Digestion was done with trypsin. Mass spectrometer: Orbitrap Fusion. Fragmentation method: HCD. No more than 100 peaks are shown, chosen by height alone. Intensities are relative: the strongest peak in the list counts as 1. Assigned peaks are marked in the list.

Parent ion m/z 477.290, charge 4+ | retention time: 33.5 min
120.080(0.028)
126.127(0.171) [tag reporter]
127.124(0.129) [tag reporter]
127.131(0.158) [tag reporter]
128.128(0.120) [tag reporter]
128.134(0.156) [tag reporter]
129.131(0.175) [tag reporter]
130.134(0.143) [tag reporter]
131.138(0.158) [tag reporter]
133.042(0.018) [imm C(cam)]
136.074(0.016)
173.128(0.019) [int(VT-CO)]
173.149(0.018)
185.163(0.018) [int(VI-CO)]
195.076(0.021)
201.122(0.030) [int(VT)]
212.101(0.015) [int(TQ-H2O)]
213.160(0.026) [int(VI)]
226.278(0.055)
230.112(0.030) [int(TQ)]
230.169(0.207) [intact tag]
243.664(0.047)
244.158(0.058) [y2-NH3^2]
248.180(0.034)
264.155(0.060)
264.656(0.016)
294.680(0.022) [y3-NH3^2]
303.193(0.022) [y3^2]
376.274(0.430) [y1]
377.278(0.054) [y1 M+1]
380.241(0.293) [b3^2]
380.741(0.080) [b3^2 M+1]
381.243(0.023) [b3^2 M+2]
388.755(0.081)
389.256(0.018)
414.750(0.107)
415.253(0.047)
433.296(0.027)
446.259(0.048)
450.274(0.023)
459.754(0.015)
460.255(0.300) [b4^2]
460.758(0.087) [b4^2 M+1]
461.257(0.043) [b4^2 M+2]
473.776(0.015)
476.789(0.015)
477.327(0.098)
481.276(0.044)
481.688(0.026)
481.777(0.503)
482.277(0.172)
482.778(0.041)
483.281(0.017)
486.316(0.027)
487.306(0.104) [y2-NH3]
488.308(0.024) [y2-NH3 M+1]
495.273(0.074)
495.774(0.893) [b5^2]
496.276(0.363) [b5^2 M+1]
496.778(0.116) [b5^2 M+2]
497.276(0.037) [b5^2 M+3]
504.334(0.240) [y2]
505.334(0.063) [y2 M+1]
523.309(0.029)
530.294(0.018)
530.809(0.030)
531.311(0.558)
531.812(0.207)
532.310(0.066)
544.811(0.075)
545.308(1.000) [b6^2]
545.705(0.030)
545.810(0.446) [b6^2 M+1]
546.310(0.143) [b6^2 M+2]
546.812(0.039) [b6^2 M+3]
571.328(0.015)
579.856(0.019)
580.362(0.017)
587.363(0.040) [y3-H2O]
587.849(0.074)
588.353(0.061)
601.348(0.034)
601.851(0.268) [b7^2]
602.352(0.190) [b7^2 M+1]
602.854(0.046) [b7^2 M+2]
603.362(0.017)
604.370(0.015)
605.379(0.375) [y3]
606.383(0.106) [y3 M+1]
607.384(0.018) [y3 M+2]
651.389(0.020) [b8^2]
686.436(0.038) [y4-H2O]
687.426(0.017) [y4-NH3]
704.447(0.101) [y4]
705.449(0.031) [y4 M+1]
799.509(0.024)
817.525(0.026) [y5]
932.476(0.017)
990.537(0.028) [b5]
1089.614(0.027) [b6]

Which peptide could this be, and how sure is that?
(tmt)-GK(tmt)DC(cam)AVIVTQK(tmt) 99%

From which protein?
Proteasome subunit alpha type-6 (PSMA6, P60900), residues 44 to 54.

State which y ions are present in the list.
y1, y2, y3, y4 and y5.